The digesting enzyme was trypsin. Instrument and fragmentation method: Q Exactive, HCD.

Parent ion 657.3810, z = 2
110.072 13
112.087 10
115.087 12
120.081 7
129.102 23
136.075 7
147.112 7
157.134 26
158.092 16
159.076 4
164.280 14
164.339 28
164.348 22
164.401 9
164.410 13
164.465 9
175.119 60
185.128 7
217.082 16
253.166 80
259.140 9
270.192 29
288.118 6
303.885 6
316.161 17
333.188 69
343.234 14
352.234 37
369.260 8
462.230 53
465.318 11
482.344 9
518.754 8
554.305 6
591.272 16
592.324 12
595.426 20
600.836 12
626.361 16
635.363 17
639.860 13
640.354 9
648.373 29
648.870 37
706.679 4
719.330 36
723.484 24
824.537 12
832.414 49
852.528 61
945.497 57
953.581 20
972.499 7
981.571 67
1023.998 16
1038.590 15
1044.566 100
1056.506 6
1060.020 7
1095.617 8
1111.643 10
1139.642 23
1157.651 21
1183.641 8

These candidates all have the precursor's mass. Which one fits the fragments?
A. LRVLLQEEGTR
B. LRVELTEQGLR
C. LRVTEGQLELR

A, which is LRVLLQEEGTR. Tally of matched b and y ions: 18 for A, 7 for B and 7 for C.

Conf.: very strong
Fragment ions:
y9	1044.57
b2-NH3	253.17
y3	333.19
b8	981.57
b7	852.53
y1	175.12
y8	945.50
y4	462.23
y7	832.41
b3-NH3	352.23
parent-NH3++	648.87
y6	719.33
parent-H2O++	648.37
b2	270.19
b6	723.48
b10	1139.64
a8	953.58
b5	595.43
y3-NH3	316.16
y1-NH3	158.09
y5	591.27
b9	1038.59
a7	824.54
y10++	600.84
y10-NH3++	592.32
b4-NH3	465.32
a10	1111.64
R-NH3 immonium	112.09
y2-NH3	259.14
b4	482.34
b3	369.26
y10-NH3	1183.64
internal EGT	288.12
internal GT	159.08